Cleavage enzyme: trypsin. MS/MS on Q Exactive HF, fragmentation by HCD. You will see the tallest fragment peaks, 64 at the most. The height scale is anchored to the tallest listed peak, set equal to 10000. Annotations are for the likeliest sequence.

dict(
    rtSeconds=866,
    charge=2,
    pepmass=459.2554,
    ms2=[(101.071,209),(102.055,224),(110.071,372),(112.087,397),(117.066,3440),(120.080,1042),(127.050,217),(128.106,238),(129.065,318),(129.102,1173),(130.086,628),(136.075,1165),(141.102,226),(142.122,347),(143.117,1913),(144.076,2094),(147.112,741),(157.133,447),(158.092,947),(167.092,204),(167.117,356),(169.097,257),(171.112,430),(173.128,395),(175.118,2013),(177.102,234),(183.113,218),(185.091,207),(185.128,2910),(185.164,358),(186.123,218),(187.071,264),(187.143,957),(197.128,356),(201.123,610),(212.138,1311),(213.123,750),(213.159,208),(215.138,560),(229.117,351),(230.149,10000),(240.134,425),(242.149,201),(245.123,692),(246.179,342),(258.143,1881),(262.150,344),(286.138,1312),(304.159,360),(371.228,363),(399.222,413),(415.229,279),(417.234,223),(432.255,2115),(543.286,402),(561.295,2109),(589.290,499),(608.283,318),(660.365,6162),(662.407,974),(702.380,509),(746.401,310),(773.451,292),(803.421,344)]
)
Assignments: 175.118 -> y1, 262.150 -> y2, 432.255 -> y4, 561.295 -> y5, 660.365 -> y6, 773.451 -> y7, 258.143 -> b2, 158.092 -> y1-NH3, 245.123 -> y2-NH3, 415.229 -> y4-NH3, 240.134 -> b2-H2O, 117.066 -> a1, 230.149 -> a2, 143.117 -> GL-CO internal, 171.112 -> GL internal, 173.128 -> LS-CO internal, 183.113 -> LS-H2O internal, 185.164 -> IV-CO internal, 187.071 -> EG internal, 201.123 -> LS internal, 213.159 -> IV internal, 229.117 -> VE internal, 286.138 -> VEG internal, 399.222 -> IVEG internal, 102.055 -> imm(E), 112.087 -> imm(R-NH3)
Top candidate: [Carbamidomethyl]-SIVEGLSR, probable, 85%
Modifications: carbamidomethylation on the N-terminus; Elemental formula: C38H68N12O14; Precursor error: -1.7 ppm; Intensity explained: 63%; Backbone bonds with an ion: 6 of 7